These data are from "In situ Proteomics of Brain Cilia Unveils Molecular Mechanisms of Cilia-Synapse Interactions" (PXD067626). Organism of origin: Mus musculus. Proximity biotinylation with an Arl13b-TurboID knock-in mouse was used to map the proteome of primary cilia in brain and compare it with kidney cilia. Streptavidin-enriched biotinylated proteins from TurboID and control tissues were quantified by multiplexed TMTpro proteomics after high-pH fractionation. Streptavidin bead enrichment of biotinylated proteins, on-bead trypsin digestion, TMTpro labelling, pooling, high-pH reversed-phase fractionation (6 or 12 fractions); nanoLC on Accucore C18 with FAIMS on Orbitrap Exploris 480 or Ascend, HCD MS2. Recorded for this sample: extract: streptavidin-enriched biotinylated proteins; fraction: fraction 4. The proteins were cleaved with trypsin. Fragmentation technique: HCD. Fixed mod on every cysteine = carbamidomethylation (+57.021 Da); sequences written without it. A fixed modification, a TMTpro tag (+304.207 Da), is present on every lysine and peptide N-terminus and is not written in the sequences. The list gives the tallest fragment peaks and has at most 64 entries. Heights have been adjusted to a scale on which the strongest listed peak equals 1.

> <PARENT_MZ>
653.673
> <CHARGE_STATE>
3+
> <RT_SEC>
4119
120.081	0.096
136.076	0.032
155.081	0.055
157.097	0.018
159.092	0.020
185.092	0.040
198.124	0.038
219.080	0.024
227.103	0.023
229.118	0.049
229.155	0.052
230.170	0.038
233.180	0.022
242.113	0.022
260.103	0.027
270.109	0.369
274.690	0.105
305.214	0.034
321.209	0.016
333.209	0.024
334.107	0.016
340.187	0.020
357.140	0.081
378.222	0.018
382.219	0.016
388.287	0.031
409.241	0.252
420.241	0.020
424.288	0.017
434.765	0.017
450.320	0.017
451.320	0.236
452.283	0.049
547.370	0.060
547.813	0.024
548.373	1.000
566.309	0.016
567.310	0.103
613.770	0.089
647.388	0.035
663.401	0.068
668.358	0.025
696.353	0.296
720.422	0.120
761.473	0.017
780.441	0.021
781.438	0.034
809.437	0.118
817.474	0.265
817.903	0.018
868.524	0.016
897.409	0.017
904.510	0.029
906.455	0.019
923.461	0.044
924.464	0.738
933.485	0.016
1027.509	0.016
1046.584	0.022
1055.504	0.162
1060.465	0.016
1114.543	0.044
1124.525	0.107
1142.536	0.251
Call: FDELDMSPGDPK, very strong, 99%
Chemical formula: C74[13C]14H137N15[15N]4O28S
Calculated mass: 1957.9952 Da
Share of listed intensity explained: 85%
Bond coverage: 11 of 11
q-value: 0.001
Precursor neutral mass: 1957.997 Da
Order not fixed by the main ion series: none
Peaks accounted for: 120.081 -> Imm-F, 155.081 -> internal-PG, 157.097 -> internal-SP-CO, 185.092 -> internal-SP, 219.080 -> internal-MS, 229.118 -> internal-LD, 242.113 -> internal-SPG, 270.109 -> internal-PGD, 274.690 -> y2^2, 305.214 -> tag ion, 334.107 -> internal-DMS, 357.140 -> internal-SPGD, 409.241 -> y5^2, 424.288 -> a1, 451.320 -> y1, 452.283 -> b1, 548.373 -> y2, 567.310 -> b2, 663.401 -> y3, 668.358 -> a3, 696.353 -> b3, 720.422 -> y4, 781.438 -> a4, 809.437 -> b4, 817.474 -> y5, 904.510 -> y6, 906.455 -> b5-H2O, 924.464 -> b5, 1027.509 -> a6, 1055.504 -> b6, 1114.543 -> a7, 1124.525 -> b7-H2O, 1142.536 -> b7